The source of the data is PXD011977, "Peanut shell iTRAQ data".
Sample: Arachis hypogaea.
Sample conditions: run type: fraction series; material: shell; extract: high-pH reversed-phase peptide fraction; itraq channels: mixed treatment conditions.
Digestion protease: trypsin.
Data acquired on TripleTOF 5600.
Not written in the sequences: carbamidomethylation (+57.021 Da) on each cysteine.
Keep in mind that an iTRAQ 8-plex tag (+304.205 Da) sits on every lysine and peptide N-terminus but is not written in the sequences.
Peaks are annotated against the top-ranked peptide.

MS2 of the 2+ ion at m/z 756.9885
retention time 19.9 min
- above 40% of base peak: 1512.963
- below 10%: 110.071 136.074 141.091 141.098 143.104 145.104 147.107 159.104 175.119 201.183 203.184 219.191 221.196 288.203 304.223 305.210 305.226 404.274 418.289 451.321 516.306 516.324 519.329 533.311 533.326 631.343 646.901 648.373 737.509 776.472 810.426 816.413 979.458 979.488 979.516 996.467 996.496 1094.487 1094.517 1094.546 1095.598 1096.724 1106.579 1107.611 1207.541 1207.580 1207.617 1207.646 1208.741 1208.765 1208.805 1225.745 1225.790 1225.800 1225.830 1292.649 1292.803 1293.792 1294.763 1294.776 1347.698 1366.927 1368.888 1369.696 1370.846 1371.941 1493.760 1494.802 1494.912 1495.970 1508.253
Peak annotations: p = 1512.963 | y1 = 175.119 | y4 = 516.306 | b5-NH3 = 1208.741 | y2 = 288.203 | tag ion = 305.210 | y6 = 776.472 | b1 = 737.509 | b5 = 1225.790 | b4 = 1096.724
Peptide call: KFLVELR
Probability correct: 0.90
PTMs: only the fixed ones | Molecular formula: C57[13C]14H121N17[15N]2O16 | Calculated mass: 1511.9649 Da | Matched intensity: 47% | Cleavages seen: 5 of 6 | Measured neutral mass: 1511.962 Da | Stretches of unproven order: F2-L3